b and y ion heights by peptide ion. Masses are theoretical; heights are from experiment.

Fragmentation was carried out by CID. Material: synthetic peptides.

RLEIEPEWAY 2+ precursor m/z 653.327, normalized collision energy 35
<peaks>
253.118|6 [y2+]
270.192|1 [b2+]
321.184|1 [b5++]
399.235|1 [b3+]
434.232|2 [b7++]
439.198|3 [y3+]
512.319|6 [b4+]
527.272|22 [b8++]
562.790|100 [b9++]
568.240|3 [y4+]
641.362|17 [b5+]
665.293|10 [y5+]
738.414|1 [b6+]
794.336|2 [y6+]
867.457|7 [b7+]
907.420|1 [y7+]
1036.462|1 [y8+]
1053.536|14 [b8+]
1124.573|9 [b9+]
</peaks>

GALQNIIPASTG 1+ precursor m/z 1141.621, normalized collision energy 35
<peaks>
335.156|1 [y4+]
370.208|1 [b4+]
432.209|19 [y5+]
484.251|1 [b5+]
545.293|18 [y6+]
597.336|12 [b6+]
658.377|3 [y7+]
710.420|100 [b7+]
772.420|4 [y8+]
807.472|4 [b8+]
878.509|29 [b9+]
900.479|4 [y9+]
965.541|36 [b10+]
1013.563|4 [y10+]
1066.589|46 [b11+]
1084.600|1 [y11+]
</peaks>

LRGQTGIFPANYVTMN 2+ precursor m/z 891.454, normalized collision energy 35
<peaks>
264.101|1 [y2+]
270.192|1 [b2+]
327.214|1 [b3+]
365.149|4 [y3+]
437.251|1 [b8++]
455.272|2 [b4+]
464.217|3 [y4+]
521.296|1 [b10++]
556.320|3 [b5+]
578.317|1 [b11++]
613.342|3 [b6+]
627.281|2 [y5+]
659.849|2 [b12++]
709.383|6 [b13++]
726.426|36 [b7+]
741.324|4 [y6+]
759.907|14 [b14++]
812.361|2 [y7+]
825.427|32 [b15++]
834.912|2 [y15++]
873.494|100 [b8+]
909.413|38 [y8+]
970.547|1 [b9+]
1041.584|7 [b10+]
1056.482|27 [y9+]
1155.627|7 [b11+]
1169.566|1 [y10+]
1226.587|3 [y11+]
1318.690|9 [b12+]
1327.635|3 [y12+]
1417.759|26 [b13+]
1455.694|1 [y13+]
1512.715|2 [y14+]
1518.806|5 [b14+]
</peaks>

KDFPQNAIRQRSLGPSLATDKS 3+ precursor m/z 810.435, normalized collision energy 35
<peaks>
234.145|1 [y2+]
244.129|4 [b2+]
349.172|1 [y3+]
361.190|1 [y7++]
391.198|2 [b3+]
401.198|1 [b7++]
438.227|1 [y9++]
450.219|2 [y4+]
457.740|5 [b8++]
488.250|1 [b4+]
521.257|3 [y5+]
535.791|2 [b9++]
538.285|2 [y11++]
616.309|2 [b5+]
616.336|2 [y12++]
634.341|1 [y6+]
677.871|3 [b11++]
680.365|5 [y13++]
721.373|3 [y7+]
721.387|3 [b12++]
730.352|11 [b6+]
758.416|13 [y14++]
777.929|6 [b13++]
801.389|35 [b7+]
818.425|1 [y8+]
850.476|2 [y16++]
854.966|2 [b15++]
875.447|2 [y9+]
898.482|2 [b16++]
907.498|1 [y17++]
914.473|2 [b8+]
955.024|15 [b17++]
988.531|2 [y10+]
990.542|17 [b18++]
1020.053|17 [y19++]
1041.066|19 [b19++]
1070.574|1 [b9+]
1075.563|2 [y11+]
1093.587|39 [y20++]
1098.580|100 [b20++]
1151.101|22 [y21++]
1162.627|3 [b21++]
1198.633|1 [b10+]
1231.664|1 [y12+]
1359.723|1 [y13+]
</peaks>

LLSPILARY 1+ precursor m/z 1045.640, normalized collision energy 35
<peaks>
314.207|1 [b3+]
338.182|4 [y2+]
409.219|6 [y3+]
411.260|14 [b4+]
522.303|7 [y4+]
524.344|18 [b5+]
635.388|3 [y5+]
637.428|11 [b6+]
708.465|13 [b7+]
732.440|32 [y6+]
819.472|16 [y7+]
864.567|100 [b8+]
932.556|5 [y8+]
</peaks>

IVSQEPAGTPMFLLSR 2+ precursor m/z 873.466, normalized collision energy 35
<peaks>
262.151|1 [y2+]
300.192|1 [b3+]
375.235|2 [y3+]
428.250|2 [b4+]
488.319|3 [y4+]
511.279|1 [y9++]
557.293|17 [b5+]
595.324|3 [y11++]
635.388|3 [y5+]
654.346|1 [b6+]
659.845|1 [y12++]
723.874|2 [y13++]
725.383|4 [b7+]
766.428|1 [y6+]
767.390|10 [y14++]
782.404|3 [b8+]
816.924|4 [y15++]
863.481|25 [y7+]
883.452|3 [b9+]
964.528|6 [y8+]
980.505|1 [b10+]
1021.550|11 [y9+]
1092.587|3 [y10+]
1111.545|1 [b11+]
1189.640|100 [y11+]
1258.614|1 [b12+]
1318.682|20 [y12+]
1371.698|2 [b13+]
1446.741|1 [y13+]
1484.782|3 [b14+]
1533.773|2 [y14+]
1571.814|1 [b15+]
</peaks>

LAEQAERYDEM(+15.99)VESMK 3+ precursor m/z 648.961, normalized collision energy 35
<peaks>
183.096|1 [y3++]
185.128|1 [b2+]
278.153|1 [y2+]
297.152|1 [y5++]
314.171|2 [b3+]
365.185|8 [y3+]
370.669|1 [y6++]
399.709|2 [b7++]
435.191|3 [y7++]
442.230|8 [b4+]
481.241|2 [b8++]
494.228|7 [y4+]
513.267|6 [b5+]
538.754|10 [b9++]
574.236|7 [y9++]
593.296|12 [y5+]
603.275|10 [b10++]
652.286|1 [y10++]
676.793|8 [b11++]
716.808|26 [y11++]
726.327|5 [b12++]
740.332|7 [y6+]
752.326|28 [y12++]
790.849|5 [b13++]
798.410|5 [b7+]
816.356|33 [y13++]
834.365|2 [b14++]
869.374|8 [y7+]
880.877|100 [y14++]
899.885|4 [b15++]
916.396|30 [y15++]
961.474|2 [b8+]
984.401|3 [y8+]
1076.501|2 [b9+]
1147.465|2 [y9+]
1205.543|1 [b10+]
</peaks>

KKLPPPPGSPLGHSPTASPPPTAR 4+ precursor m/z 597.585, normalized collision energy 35
<peaks>
175.119|4 [y1+]
188.800|1 [b5+++]
221.151|1 [b6+++]
222.632|2 [y4++]
234.171|1 [b4++]
246.156|4 [y2+]
257.197|3 [b2+]
271.158|14 [y5++]
282.697|8 [b5++]
301.520|2 [b9+++]
319.685|88 [y6++]
331.223|33 [b6++]
333.871|2 [b10+++]
347.204|4 [y3+]
363.201|14 [y7++]
370.281|8 [b3+]
371.566|9 [b11+++]
379.750|10 [b7++]
406.879|5 [y12+++]
408.261|7 [b8++]
425.886|5 [y13+++]
436.259|5 [b13+++]
444.257|32 [y4+]
449.243|5 [y9++]
451.777|18 [b9++]
465.270|9 [b14+++]
467.334|12 [b4+]
495.932|19 [y15+++]
497.621|28 [b15+++]
497.769|28 [y10++]
500.303|8 [b10++]
531.303|20 [b16+++]
541.285|68 [y11++]
541.309|68 [y5+]
554.982|74 [b17+++]
556.845|12 [b11++]
564.387|17 [b5+]
576.301|47 [y18+++]
583.993|51 [b18+++]
585.356|74 [b12++]
608.651|8 [y19+++]
616.344|24 [b19+++]
638.326|67 [y13++]
638.362|67 [y6+]
648.695|10 [b20+++]
653.885|13 [b13++]
661.440|10 [b6+]
673.353|22 [y21+++]
694.868|11 [y14++]
697.401|29 [b14++]
711.048|26 [y22+++]
714.728|16 [b22+++]
725.394|20 [y7+]
738.407|10 [b23+++]
743.394|37 [y15++]
745.928|17 [b15++]
753.746|43 [y23+++]
786.910|8 [y16++]
796.431|20 [y8+]
796.451|20 [b16++]
815.421|26 [y17++]
815.514|26 [b8+]
831.970|58 [b17++]
863.947|72 [y18++]
875.486|100 [b18++]
897.479|2 [y9+]
902.546|9 [b9+]
912.474|14 [y19++]
961.000|3 [y20++]
972.539|1 [b20++]
994.532|4 [y10+]
999.599|1 [b10+]
1009.526|3 [y21++]
1071.589|1 [b22++]
1081.564|1 [y11+]
1112.683|1 [b11+]
1169.704|1 [b12+]
</peaks>

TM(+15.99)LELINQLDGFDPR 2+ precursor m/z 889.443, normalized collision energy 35
<peaks>
249.090|1 [b2+]
272.172|62 [y2+]
362.174|4 [b3+]
387.199|20 [y3+]
410.203|1 [y7++]
474.233|1 [y8++]
491.217|10 [b4+]
531.254|1 [y9++]
534.267|4 [y4+]
591.289|33 [y5+]
604.301|18 [b5+]
644.338|1 [y11++]
706.315|42 [y6+]
717.385|34 [b6+]
765.402|5 [y13++]
819.400|33 [y7+]
831.428|9 [b7+]
838.919|1 [y14++]
947.458|18 [y8+]
959.487|16 [b8+]
1061.501|100 [y9+]
1072.571|23 [b9+]
1174.585|35 [y10+]
1187.598|27 [b10+]
1244.619|5 [b11+]
1287.669|23 [y11+]
1391.688|48 [b12+]
1416.712|11 [y12+]
1506.714|75 [b13+]
1529.796|13 [y13+]
1603.767|1 [b14+]
</peaks>

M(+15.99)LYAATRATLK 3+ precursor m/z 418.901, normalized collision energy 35
<peaks>
147.113|15 [y1+]
181.126|2 [y3++]
260.197|3 [y2+]
261.127|16 [b2+]
294.695|3 [y5++]
345.219|13 [y6++]
361.245|7 [y3+]
380.737|11 [y7++]
424.190|3 [b3+]
432.282|2 [y4+]
447.729|4 [b8++]
497.788|100 [y9++]
498.253|100 [b9++]
554.330|93 [y10++]
554.795|93 [b10++]
566.264|3 [b5+]
588.383|37 [y5+]
667.312|3 [b6+]
689.430|3 [y6+]
760.468|1 [y7+]
823.413|1 [b7+]
831.505|1 [y8+]
894.450|1 [b8+]
995.498|1 [b9+]
</peaks>

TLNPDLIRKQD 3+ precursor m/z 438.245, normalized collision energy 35
<peaks>
134.045|1 [y1+]
215.139|10 [b2+]
262.103|1 [y2+]
329.182|1 [b3+]
330.195|1 [y5++]
386.737|3 [y6++]
390.198|1 [y3+]
444.251|1 [y7++]
462.269|1 [b8++]
492.777|14 [y8++]
526.317|1 [b9++]
541.262|3 [b5+]
546.299|1 [y4+]
549.799|100 [y9++]
590.346|1 [b10++]
606.341|3 [y10++]
654.346|1 [b6+]
659.383|1 [y5+]
772.468|1 [y6+]
887.495|1 [y7+]
923.531|1 [b8+]
984.547|1 [y8+]
</peaks>

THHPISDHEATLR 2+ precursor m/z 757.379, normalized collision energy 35
<peaks>
239.114|8 [b2+]
288.203|1 [y2+]
376.173|23 [b3+]
389.251|1 [y3+]
460.288|3 [y4+]
464.728|1 [y8++]
521.270|1 [y9++]
569.796|14 [y10++]
586.310|2 [b5+]
589.330|2 [y5+]
638.326|95 [y11++]
673.342|1 [b6+]
726.389|20 [y6+]
788.369|10 [b7+]
841.416|2 [y7+]
925.427|1 [b8+]
928.448|5 [y8+]
1041.532|7 [y9+]
1054.470|2 [b9+]
1125.507|1 [b10+]
1138.585|100 [y10+]
1226.555|1 [b11+]
1275.644|12 [y11+]
1339.639|1 [b12+]
</peaks>

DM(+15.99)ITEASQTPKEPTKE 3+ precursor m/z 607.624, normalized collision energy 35
<peaks>
263.070|17 [b2+]
276.155|1 [y2+]
302.153|1 [y5++]
366.200|1 [y6++]
376.154|8 [b3+]
377.203|2 [y3+]
414.727|2 [y7++]
465.251|3 [y8++]
474.256|3 [y4+]
477.201|6 [b4+]
529.280|4 [y9++]
572.796|8 [y10++]
603.298|1 [y5+]
606.244|1 [b5+]
608.314|1 [y11++]
609.787|1 [b11++]
672.836|26 [y12++]
674.308|5 [b12++]
677.281|2 [b6+]
723.360|100 [y13++]
731.393|1 [y6+]
764.313|2 [b7+]
773.359|2 [b14++]
779.902|93 [y14++]
828.446|6 [y7+]
837.406|11 [b15++]
853.419|1 [y15++]
892.372|1 [b8+]
929.494|1 [y8+]
993.419|1 [b9+]
1057.552|1 [y9+]
1090.472|1 [b10+]
1144.584|1 [y10+]
1215.622|1 [y11+]
1218.567|1 [b11+]
1344.664|1 [y12+]
1347.610|1 [b12+]
</peaks>

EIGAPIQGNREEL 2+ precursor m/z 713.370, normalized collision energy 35
<peaks>
243.134|4 [b2+]
261.145|1 [y2+]
300.155|3 [b3+]
359.180|1 [y6++]
371.193|8 [b4+]
390.187|1 [y3+]
423.209|1 [y7++]
468.245|2 [b5+]
479.751|1 [y8++]
518.780|2 [b10++]
528.278|100 [y9++]
546.288|7 [y4+]
563.796|23 [y10++]
581.329|7 [b6+]
583.302|3 [b11++]
592.307|38 [y11++]
647.823|15 [b12++]
660.331|4 [y5+]
709.388|1 [b7+]
717.353|14 [y6+]
766.409|1 [b8+]
845.411|47 [y7+]
880.452|1 [b9+]
958.495|4 [y8+]
1036.553|3 [b10+]
1055.548|97 [y9+]
1126.585|3 [y10+]
1165.596|4 [b11+]
1183.607|11 [y11+]
1294.639|1 [b12+]
1296.691|1 [y12+]
</peaks>